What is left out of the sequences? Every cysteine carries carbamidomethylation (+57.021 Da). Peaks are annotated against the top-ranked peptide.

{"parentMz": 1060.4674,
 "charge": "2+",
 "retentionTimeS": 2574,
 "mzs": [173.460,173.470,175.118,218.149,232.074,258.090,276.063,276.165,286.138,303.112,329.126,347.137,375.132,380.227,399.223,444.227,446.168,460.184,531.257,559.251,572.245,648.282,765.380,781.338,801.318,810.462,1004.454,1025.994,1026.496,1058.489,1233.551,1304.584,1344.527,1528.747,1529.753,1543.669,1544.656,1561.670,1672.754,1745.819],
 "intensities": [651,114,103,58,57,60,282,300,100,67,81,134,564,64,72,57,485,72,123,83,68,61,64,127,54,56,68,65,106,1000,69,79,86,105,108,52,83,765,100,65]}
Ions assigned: 218.15 (y2 +AK), 648.28 (y6), 1004.45 (y9 +NEL), 1233.55 (y11 +TQ), 1304.58 (y12 +A), 1561.67 (y14 +PC), 781.34 (y14^2), 1745.82 (y16 +AL), 276.06 (b2 +CD), 375.13 (b3 +V), 446.17 (b4 +A), 559.25 (b5 +L), 1543.67 (y14-H2O), 1544.66 (y14-NH3), 347.14 (a3), 531.26 (a5), 232.07 (CA internal), 258.09 (PC internal), 286.14 (DVA internal), 329.13 (PCA internal), 399.22 (DVAL internal)
Best candidate: CDVALPCATQNELEADDAK (0.99)
Modifications: only the fixed ones; Formula: C85H138N24O35S2; Calculated monoisotopic mass: 2118.9198 Da; Precursor error: +0.2 ppm; Matched intensity: 52%; Cleavages seen: 9 of 18; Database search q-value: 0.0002; Neutral mass: 2118.920 Da; Residues the ladder does not order: C1-D2, P6-C7, T9-Q10, N11-L13, E14-D17, A18-K19

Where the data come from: Digest: trypsin. Fragment spectra were generated by HCD and measured on Orbitrap Fusion.